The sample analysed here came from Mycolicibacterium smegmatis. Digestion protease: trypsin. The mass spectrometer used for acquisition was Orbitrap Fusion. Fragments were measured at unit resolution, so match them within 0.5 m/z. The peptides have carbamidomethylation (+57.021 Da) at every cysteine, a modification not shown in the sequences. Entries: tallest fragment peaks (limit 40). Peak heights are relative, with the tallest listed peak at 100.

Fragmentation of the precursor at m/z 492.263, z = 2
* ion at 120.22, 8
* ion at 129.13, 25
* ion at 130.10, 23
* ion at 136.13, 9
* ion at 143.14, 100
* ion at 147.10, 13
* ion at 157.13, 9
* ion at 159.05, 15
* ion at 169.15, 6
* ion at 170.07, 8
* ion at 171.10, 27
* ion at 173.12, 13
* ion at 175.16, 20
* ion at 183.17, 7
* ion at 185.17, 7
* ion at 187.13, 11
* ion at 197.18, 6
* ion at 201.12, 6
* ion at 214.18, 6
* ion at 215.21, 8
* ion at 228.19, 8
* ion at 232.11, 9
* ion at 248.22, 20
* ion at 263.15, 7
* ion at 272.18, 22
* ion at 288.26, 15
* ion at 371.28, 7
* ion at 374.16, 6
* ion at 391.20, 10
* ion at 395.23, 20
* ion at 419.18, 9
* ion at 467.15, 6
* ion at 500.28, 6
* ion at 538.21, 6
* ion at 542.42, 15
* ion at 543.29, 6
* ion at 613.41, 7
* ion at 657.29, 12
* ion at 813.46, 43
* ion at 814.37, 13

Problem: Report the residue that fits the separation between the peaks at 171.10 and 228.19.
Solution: Here the gap is 57.09, a match for glycine (G) with its residue mass of 57.02.

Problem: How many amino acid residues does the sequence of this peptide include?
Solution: Peptide length = 9 residues.

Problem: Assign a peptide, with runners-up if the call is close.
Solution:
#1 AVGVDFFTK: 0.99

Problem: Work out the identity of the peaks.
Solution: 120.22 -> immonium F, 129.13 -> y1-H2O, 143.14 -> a2, 147.10 -> y1, 171.10 -> b2, 228.19 -> b3, 248.22 -> y2, 395.23 -> y3, 542.42 -> y4, 543.29 -> y4 iso1, 657.29 -> y5, 813.46 -> y7, 814.37 -> y7 iso1

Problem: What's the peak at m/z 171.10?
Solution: The ion observed at m/z 171.10 is b2. It represents the first 2 residues (AV), charge 1+.

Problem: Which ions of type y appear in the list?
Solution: y1, y2, y3, y4, y5 and y7.

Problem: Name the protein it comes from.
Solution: Putative S-adenosyl-L-methionine-dependent methyltransferase MSMEG_1482/MSMEI_1446 (MSMEG_1482, A0QSH6), residues 48 to 56.

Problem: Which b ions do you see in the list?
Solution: b2 and b3.